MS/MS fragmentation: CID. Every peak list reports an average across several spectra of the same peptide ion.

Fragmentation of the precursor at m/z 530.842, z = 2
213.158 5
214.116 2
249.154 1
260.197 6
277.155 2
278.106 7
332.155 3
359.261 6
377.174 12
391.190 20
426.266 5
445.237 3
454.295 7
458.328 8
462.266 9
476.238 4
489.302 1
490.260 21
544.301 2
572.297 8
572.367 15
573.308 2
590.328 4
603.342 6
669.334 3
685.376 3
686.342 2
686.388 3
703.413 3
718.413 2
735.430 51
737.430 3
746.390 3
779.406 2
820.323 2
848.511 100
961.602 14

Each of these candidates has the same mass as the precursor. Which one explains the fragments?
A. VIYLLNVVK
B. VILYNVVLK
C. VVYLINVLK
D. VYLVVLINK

Option B: VILYNVVLK. Matches (b and y ions) = 5 for A, 10 for B, 3 for C and 1 for D.

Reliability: secure
Peak identities:
213.158 → b(2)
214.116 → int NV
249.154 → int LY-28
260.197 → y(2)
277.155 → int LY
278.106 → int YN
359.261 → y(3)
377.174 → int YNV
391.190 → int LYN
426.266 → int NVVL
458.328 → y(4)
476.238 → int YNVV
489.302 → b(4)
490.260 → int LYNV
572.367 → y(5)
603.342 → b(5)
685.376 → b(6)-17
718.413 → y(6)-17
735.430 → y(6)
848.511 → y(7)
961.602 → y(8)